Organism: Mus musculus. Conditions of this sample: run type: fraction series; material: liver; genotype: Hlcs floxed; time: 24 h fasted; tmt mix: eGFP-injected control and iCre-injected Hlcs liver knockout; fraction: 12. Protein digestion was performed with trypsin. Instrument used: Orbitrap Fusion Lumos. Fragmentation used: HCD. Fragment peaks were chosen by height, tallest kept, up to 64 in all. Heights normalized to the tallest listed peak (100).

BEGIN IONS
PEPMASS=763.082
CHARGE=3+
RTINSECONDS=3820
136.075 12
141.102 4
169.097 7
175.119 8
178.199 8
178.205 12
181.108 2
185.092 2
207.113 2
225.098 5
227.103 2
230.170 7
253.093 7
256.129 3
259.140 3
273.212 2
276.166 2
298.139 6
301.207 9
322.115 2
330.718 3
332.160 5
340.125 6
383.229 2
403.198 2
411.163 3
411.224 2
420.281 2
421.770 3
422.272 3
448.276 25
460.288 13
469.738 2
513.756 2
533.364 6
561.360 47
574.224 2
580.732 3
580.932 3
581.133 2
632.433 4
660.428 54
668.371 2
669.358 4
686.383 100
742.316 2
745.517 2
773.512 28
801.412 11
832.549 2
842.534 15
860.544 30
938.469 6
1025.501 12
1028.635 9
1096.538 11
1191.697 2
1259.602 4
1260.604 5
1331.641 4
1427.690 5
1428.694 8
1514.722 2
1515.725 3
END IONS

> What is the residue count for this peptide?
Length: 19 residues.

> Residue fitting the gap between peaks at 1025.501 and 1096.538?
The difference is 71.037, which corresponds to alanine (A), residue mass 71.037.

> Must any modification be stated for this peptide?
Yes, the peptide is modified: a TMT 6/10/11-plex tag on the N-terminus.

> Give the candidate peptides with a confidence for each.
[+229.1629]-AFIVLSPAYASHDPEALTR 99%

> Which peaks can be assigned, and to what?
mz,ion
686.383,y6
660.428,b4
561.360,b3
860.544,b6
773.512,b5
448.276,b2
842.534,b6-H2O
460.288,y4
136.075,imm. Y
1025.501,y9
801.412,y7
1096.538,y10
1028.635,b8
301.207,b1
1428.694,y13 isotope
175.119,y1
230.170,whole tag
253.093,internal HD
169.097,internal PA
938.469,y8
533.364,a3
340.125,internal SHD
298.139,internal PEA
225.098,internal SH
1260.604,y11 isotope
1427.690,y13
332.160,internal PAY
141.102,internal PA-CO
632.433,a4
1259.602,y11
669.358,y6-NH3
259.140,y2-NH3
411.163,internal ASHD
256.129,internal SPA
1515.725,y14 isotope
668.371,y6-H2O
832.549,a6
1191.697,b9
420.281,a2
227.103,internal PE
273.212,a1
403.198,internal PAYA
185.092,internal SP
276.166,y2
745.517,a5
411.224,internal PEAL
469.738,y8++
1514.722,y14
322.115,internal SHD-H2O